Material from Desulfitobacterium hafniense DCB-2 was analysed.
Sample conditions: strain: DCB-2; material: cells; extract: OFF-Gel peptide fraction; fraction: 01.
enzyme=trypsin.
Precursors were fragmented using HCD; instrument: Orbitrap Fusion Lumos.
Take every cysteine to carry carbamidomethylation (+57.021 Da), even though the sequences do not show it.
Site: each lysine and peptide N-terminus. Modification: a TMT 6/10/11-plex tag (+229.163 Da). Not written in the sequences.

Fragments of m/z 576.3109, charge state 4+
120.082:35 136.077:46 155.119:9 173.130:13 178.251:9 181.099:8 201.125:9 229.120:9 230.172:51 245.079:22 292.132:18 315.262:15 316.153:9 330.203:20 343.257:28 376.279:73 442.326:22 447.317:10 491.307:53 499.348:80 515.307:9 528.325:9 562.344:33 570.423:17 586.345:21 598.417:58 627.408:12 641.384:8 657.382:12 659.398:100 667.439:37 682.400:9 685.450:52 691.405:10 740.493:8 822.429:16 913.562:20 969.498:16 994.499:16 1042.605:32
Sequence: IVGVSLDEYQFM[Dioxidation]PADK
Assignment confidence: 0.90
Elemental formula: C98[13C]8H166N20[15N]2O32S
Calculated mass: 2301.1968 Da
Precursor error: +7.7 ppm
Source protein: Uncharacterized protein (Dhaf_3720, B8FRH6)
Protein positions: 63-78
Neutral mass: 2301.214 Da
Residues whose order the peaks leave open: L6-D7, Y9-Q10
Interpreted peaks: {"y1": 376.279, "y2": 491.307, "y3": 562.344, "y4": 659.398, "y4 2+": 330.203, "y5": 822.429, "y6": 969.498, "b1": 343.257, "b2": 442.326, "b3": 499.348, "b4": 598.417, "b5": 685.450, "b7": 913.562, "b8": 1042.605, "y4-H2O": 641.384, "b5-H2O": 667.439, "a1": 315.262, "a4": 570.423, "int(SL-CO)": 173.130, "int(SL)": 201.125, "int(LD)": 229.120, "int(DE)": 245.079, "int(YQ)": 292.132, "int(SLD)": 316.153, "imm F": 120.082, "imm Y": 136.077, "whole tag": 230.172}